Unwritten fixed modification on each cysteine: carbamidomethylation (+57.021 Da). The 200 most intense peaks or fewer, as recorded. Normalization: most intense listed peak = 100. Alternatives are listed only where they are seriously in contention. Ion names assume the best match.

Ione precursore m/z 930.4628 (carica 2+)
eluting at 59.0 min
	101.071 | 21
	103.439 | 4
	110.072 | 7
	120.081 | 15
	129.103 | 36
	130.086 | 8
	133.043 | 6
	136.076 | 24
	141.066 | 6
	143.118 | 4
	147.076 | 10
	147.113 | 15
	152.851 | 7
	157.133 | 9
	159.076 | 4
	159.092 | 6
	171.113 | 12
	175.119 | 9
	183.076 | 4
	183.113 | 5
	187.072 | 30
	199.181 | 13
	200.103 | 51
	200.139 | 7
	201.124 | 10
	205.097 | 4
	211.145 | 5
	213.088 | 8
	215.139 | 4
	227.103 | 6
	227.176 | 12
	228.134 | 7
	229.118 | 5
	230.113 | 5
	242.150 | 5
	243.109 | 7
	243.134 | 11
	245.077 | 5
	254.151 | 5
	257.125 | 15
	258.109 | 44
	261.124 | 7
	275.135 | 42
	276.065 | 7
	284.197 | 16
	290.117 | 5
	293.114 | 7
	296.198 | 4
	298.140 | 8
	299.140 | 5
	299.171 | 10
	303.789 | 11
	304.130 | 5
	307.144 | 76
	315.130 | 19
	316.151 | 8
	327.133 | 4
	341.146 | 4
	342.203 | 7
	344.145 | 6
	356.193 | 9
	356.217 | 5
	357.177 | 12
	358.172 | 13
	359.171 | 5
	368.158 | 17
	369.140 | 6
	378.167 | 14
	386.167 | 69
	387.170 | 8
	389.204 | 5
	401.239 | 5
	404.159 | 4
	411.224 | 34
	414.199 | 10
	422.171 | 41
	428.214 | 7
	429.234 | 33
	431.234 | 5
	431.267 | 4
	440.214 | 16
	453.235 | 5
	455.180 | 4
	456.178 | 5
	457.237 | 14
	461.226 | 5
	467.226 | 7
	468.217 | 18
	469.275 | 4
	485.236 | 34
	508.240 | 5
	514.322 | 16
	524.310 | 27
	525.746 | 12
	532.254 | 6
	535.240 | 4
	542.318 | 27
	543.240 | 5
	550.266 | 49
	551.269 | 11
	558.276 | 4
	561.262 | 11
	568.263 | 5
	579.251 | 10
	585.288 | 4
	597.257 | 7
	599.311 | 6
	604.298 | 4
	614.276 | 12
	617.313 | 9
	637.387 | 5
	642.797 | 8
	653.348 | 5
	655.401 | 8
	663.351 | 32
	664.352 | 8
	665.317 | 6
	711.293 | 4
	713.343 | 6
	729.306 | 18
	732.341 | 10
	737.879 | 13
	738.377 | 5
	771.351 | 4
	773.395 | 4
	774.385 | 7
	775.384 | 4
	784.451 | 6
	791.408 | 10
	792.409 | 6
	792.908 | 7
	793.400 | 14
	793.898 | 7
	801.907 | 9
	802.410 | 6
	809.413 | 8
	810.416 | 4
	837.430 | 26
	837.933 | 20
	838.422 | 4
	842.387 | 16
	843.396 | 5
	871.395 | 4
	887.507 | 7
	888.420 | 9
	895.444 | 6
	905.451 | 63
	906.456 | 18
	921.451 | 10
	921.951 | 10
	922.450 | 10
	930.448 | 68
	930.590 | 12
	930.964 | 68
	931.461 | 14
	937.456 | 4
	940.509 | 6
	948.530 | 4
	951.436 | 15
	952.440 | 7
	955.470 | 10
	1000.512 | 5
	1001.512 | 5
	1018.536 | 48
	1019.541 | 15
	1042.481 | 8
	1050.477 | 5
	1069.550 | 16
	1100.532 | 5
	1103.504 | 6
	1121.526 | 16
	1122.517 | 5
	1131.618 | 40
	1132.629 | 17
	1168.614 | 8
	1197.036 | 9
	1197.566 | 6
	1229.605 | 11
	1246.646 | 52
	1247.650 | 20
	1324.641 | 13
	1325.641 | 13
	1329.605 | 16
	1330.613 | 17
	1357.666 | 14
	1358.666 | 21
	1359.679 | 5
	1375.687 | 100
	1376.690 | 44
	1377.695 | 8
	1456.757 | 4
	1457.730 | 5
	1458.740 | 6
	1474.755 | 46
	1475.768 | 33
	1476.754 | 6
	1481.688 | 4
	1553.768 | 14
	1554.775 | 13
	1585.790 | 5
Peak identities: imm Q 101.071; y1-H2O 129.103; y1-NH3 130.086; imm C(cam) 133.043; y1 147.113; a2 159.076; b2 187.072; internal LL-CO 199.181; internal AQ 200.103; internal QV-CO 200.139; internal VE-CO 201.124; internal LL 227.176; internal QV 228.134; internal VE 229.118; a3 230.113; internal QL 242.150; internal NQ 243.109; internal ED 245.077; b3 258.109; internal DC 276.065; y2-NH3 290.117; internal AQV 299.171; y2 307.144; internal DAQ 315.130; internal DLL 342.203; internal VED 344.145; internal LNQ 356.193; internal QVE 357.177; a4 358.172; b4-H2O 368.158; b4-NH3 369.140; b4 386.167; b4 isotope 387.170; y3-H2O 404.159; internal DAQV 414.199; y3 422.171; internal AQVE 428.214; a5 457.237; b5-H2O 467.226; internal LLNQ 469.275; b5 485.236; y4-H2O 532.254; y4 550.266; y4 isotope 551.269; b6-NH3 597.257; b6 614.276; y5 663.351; y5 isotope 664.352; b7-H2O 711.293; b7 729.306; y12^2+ 737.879; y12^2+ isotope 738.377; y6-H2O 773.395; y6-NH3 774.385; y6-NH3 isotope 775.384; y6 791.408; y6 isotope 792.409; y13-H2O^2+ 792.908; y13-NH3^2+ 793.400; y13-NH3^2+ isotope 793.898; y13^2+ 801.907; y13^2+ isotope 802.410; y14^2+ 837.430; y14^2+ isotope 837.933; b8 842.387; b8 isotope 843.396; y7-NH3 888.420; y7 905.451; y7 isotope 906.456; p-H2O^2+ 921.451; p-H2O^2+ isotope 921.951; p-H2O^2+ 2nd isotope 922.450; b9-H2O 937.456; b9 955.470; y8 1018.536; y8 isotope 1019.541; y9 1131.618; y9 isotope 1132.629; b11 1197.566; y10 1246.646; y10 isotope 1247.650; y11-NH3 1358.666; y11-NH3 isotope 1359.679; y11 1375.687; y11 isotope 1376.690; y11 2nd isotope 1377.695; y12-H2O 1456.757; y12-NH3 1457.730; y12-NH3 isotope 1458.740; y12 1474.755; y12 isotope 1475.768; b14 1553.768; b14 isotope 1554.775; y13-NH3 1585.790
Peptide call: ADAQVEDLLNQLKDCK
Chance of being right: 0.99
Mods: only the fixed ones
Molecular formula: C77H130N22O29S
Bonds covered: 14 of 15
Precursor neutral mass: 1858.911 Da

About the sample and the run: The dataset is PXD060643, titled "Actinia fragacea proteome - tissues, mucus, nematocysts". The sample derives from Actinia fragacea. Sample details: extract: SDT buffer protein extract, trypsin digest. Protein digestion was performed with trypsin. These are HCD spectra acquired on Q Exactive HF.